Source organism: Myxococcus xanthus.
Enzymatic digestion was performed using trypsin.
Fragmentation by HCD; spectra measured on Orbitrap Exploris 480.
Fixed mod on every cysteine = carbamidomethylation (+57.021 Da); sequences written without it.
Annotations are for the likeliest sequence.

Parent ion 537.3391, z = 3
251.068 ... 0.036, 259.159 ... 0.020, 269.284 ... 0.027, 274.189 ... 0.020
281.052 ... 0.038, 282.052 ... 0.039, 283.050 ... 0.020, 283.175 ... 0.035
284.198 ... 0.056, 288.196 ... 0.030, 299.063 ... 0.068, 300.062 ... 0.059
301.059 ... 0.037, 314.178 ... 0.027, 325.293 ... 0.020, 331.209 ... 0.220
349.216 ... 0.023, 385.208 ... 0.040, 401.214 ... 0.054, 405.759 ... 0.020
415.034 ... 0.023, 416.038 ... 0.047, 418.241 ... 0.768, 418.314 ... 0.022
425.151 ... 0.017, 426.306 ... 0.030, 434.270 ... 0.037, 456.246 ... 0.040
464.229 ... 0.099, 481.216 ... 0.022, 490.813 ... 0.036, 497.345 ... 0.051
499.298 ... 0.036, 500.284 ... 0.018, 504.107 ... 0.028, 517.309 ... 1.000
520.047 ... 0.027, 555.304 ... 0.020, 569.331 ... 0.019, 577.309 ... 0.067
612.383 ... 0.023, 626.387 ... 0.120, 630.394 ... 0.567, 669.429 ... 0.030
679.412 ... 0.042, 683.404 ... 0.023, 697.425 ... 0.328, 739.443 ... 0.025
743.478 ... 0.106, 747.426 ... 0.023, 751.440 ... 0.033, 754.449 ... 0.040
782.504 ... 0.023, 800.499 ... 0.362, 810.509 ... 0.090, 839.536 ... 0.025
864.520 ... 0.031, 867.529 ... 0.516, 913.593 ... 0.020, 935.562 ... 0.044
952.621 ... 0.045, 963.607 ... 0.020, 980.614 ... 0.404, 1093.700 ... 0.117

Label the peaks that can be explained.
274.189 -> y2 | 331.209 -> y3 | 418.241 -> y4 | 517.309 -> y5 | 259.159 -> y5++ | 630.394 -> y6 | 743.478 -> y7 | 800.499 -> y8 | 426.306 -> b4 | 497.345 -> b5 | 626.387 -> b6 | 697.425 -> b7 | 349.216 -> b7++ | 810.509 -> b8 | 405.759 -> b8++ | 867.529 -> b9 | 434.270 -> b9++ | 980.614 -> b10 | 490.813 -> b10++ | 1093.700 -> b11 | 401.214 -> y4-NH3 | 499.298 -> y5-H2O | 500.284 -> y5-NH3 | 612.383 -> y6-H2O | 679.412 -> b7-H2O | 669.429 -> a7 | 839.536 -> a9 | 952.621 -> a10 | 284.198 -> int(LGL) | 385.208 -> int(ALAE)

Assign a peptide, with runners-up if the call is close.
KLALAEALGLLVSGVR, 99%

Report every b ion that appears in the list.
b4, b5, b6, b7, b8, b9, b10 and b11.

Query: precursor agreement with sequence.
Expected m/z 537.3382; deviation +1.7 ppm.

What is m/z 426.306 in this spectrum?
m/z 426.306: b4, the first 4 residues (KLAL), charge 1+.

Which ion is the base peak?
m/z 517.309 is y5: the last 5 residues (VSGVR), charge 1+.